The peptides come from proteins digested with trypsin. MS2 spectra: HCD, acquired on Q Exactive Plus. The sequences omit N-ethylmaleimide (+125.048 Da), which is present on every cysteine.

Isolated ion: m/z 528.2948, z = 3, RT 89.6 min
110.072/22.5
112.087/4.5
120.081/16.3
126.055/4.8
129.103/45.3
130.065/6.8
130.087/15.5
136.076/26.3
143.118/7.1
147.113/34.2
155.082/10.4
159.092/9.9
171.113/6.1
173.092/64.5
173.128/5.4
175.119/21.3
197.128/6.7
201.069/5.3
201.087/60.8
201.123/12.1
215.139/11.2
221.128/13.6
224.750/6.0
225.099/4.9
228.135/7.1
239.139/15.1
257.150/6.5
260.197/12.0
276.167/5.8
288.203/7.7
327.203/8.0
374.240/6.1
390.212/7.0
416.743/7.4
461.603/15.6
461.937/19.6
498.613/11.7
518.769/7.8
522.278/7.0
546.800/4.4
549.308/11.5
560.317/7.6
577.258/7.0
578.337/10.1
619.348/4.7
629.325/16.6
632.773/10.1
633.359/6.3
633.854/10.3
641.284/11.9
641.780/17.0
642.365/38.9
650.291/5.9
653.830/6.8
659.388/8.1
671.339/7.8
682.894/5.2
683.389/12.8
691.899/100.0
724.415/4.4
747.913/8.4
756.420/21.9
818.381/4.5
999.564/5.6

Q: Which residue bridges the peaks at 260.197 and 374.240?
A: The gap is 114.043, which matches asparagine (N), residue mass 114.043.

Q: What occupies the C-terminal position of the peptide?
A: Lysine, i.e. K.

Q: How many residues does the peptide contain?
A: The peptide has 13 residues.

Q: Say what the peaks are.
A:
mz,ion
147.113,y(1) +K
260.197,y(2) +L
374.240,y(3) +N
560.317,y(4) +W
659.388,y(5) +V
999.564,y(8) +PKD
578.337,y(9)^2 +R
642.365,y(10)^2 +Q
691.899,y(11)^2 +V
461.603,y(11)^3
756.420,y(12)^2 +E
201.087,b(2) +AE
129.103,y(1)-H2O
130.087,y(1)-NH3
633.359,y(10)-H2O^2
633.854,y(10)-NH3^2
682.894,y(11)-H2O^2
683.389,y(11)-NH3^2
747.913,y(12)-NH3^2
653.830,b(11)-NH3^2
173.092,a(2)
228.135,int. VQ
112.087,imm. R-NH3
159.092,imm. W
461.937,y(11)^3 M+1

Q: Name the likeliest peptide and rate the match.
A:
  AEVQRPKDVWNLK	99%